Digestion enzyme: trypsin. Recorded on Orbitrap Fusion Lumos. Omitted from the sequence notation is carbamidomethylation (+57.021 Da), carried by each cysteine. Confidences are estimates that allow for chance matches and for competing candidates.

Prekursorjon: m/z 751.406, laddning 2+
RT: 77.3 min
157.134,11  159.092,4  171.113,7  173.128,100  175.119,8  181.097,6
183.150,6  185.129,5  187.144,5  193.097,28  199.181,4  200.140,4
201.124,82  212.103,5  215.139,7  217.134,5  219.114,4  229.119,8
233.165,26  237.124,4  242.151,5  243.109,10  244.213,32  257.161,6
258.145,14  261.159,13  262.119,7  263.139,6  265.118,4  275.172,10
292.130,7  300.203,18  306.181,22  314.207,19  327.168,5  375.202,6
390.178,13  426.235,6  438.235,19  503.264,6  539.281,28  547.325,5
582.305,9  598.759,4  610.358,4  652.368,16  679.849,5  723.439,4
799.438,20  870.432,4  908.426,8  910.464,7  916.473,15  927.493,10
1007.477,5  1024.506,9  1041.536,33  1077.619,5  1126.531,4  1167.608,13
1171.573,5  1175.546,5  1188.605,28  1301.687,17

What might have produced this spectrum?
SILFNQFLTYQK
Chance of being right: 99%
Close rivals: n/a

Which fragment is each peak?
275.172,y(2)
438.235,y(3)
539.281,y(4)
652.368,y(5)
799.438,y(6)
927.493,y(7)
1041.536,y(8)
1188.605,y(9)
1301.687,y(10)
201.124,b(2)
314.207,b(3)
257.161,y(2)-H2O
258.145,y(2)-NH3
910.464,y(7)-NH3
1024.506,y(8)-NH3
1171.573,y(9)-NH3
173.128,a(2)
187.144,LT-CO internal
215.139,LT internal
233.165,LF-CO internal
237.124,TY-CO internal
243.109,NQ internal
261.159,LF internal
262.119,FN internal
265.118,TY internal
292.130,YQ internal
375.202,LFN internal
390.178,FNQ internal
503.264,LFNQ internal